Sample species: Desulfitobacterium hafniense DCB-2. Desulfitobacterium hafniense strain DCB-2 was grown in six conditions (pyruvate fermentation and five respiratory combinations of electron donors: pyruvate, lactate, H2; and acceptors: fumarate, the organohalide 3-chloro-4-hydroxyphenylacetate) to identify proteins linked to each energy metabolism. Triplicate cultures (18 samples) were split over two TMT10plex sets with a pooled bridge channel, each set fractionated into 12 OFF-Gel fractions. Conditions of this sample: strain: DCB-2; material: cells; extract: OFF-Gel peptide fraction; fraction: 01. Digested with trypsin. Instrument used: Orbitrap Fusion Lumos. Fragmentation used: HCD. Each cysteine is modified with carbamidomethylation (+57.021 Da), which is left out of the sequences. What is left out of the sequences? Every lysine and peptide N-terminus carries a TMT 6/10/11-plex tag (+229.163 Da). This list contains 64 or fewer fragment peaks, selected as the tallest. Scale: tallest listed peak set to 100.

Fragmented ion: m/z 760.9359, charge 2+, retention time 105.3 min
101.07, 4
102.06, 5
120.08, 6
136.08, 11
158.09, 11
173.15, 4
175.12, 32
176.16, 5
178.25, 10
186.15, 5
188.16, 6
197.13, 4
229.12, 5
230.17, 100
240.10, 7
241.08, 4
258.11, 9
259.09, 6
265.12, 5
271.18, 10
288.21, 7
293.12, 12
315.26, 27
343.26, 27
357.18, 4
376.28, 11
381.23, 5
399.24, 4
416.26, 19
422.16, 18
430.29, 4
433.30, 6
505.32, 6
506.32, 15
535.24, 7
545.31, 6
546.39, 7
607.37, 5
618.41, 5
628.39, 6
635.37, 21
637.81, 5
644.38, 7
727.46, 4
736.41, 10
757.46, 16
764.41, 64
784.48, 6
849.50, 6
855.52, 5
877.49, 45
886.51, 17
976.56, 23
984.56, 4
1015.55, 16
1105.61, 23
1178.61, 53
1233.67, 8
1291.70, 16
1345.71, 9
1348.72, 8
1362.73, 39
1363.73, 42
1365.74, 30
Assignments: tag ion at 230.17; b4 at 764.41; y9 at 1178.61; b5 at 877.49; y1 at 175.12; a1 at 315.26; b1 at 343.26; b7 at 1105.61; b6 at 976.56; b3 at 635.37; y3 at 416.26; internal YEE at 422.16; y7 at 886.51; y8 at 1015.55; y6 at 757.46; b2 at 506.32; internal YE at 293.12; y1-NH3 at 158.09; immonium Y at 136.08; a4 at 736.41; y2-NH3 at 271.18; internal EQ at 258.11; b8 at 1233.67; y2 at 288.21; internal EQ-H2O at 240.10; internal YEEI at 535.24; y5 at 644.38; internal EE at 259.09; a5 at 849.50; y4 at 545.31; internal VE at 229.12; a3 at 607.37; immonium E at 102.06; internal YE-CO at 265.12; internal EE-H2O at 241.08; immonium Q at 101.07; internal VEQ at 357.18; y3-NH3 at 399.24
Possible sequences: {"IYEEIVEQIR": "very high, 99%"}
PTMs: only the fixed ones
Theoretical neutral mass: 1519.8449 Da
Bond coverage: 9 of 9
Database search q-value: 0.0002